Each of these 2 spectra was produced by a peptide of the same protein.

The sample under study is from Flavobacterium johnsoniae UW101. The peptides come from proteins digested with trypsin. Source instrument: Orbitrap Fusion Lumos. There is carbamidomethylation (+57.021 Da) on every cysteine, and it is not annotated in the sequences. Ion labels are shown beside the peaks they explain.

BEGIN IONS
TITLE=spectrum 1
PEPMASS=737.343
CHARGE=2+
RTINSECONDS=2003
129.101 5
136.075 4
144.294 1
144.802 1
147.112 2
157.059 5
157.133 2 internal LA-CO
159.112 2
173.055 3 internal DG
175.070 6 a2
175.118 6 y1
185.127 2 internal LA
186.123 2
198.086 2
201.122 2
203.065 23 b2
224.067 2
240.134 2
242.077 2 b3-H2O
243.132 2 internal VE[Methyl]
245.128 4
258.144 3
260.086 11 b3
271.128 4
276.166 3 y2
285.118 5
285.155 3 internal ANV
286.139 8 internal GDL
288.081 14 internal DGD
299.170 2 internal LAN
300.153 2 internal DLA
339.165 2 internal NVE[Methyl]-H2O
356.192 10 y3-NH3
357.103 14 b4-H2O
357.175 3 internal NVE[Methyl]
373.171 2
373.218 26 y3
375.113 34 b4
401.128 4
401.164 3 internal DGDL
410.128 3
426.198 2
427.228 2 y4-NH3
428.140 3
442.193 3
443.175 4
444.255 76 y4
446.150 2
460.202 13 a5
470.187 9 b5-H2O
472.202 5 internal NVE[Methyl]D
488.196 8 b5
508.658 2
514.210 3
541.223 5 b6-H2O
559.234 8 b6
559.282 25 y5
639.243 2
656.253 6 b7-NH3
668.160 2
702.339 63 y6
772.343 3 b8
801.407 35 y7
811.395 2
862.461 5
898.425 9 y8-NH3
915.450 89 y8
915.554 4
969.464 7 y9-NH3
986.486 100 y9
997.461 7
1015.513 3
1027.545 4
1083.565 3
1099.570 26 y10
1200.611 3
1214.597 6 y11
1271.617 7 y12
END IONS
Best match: SDGDLANVE[Methyl]DAPTR 90%

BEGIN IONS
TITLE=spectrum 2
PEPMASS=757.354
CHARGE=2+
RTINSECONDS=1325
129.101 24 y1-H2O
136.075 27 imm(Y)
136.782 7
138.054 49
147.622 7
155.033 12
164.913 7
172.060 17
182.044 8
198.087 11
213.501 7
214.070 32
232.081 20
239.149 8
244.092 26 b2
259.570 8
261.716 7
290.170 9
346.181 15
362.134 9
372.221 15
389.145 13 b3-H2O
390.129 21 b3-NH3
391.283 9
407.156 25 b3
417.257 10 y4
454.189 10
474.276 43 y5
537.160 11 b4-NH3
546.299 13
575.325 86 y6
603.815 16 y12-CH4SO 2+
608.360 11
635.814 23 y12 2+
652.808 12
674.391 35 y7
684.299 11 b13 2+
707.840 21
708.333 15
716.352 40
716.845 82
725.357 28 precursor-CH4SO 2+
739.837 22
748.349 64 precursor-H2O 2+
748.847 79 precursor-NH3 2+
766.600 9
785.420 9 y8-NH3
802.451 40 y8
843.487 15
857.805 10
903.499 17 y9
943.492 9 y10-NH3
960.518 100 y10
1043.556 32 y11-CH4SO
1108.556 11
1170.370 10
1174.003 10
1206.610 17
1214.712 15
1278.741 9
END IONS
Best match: QDYM[Oxidation]GTQVTGGGRK 99%

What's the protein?
GldK (gldK, A5FIS8).

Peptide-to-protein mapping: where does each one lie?
SDGDLANVEDAPTR (55-68), QDYMGTQVTGGGRK (451-464).

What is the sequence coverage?
The coverage comes to 28 of 464 residues, or 6%.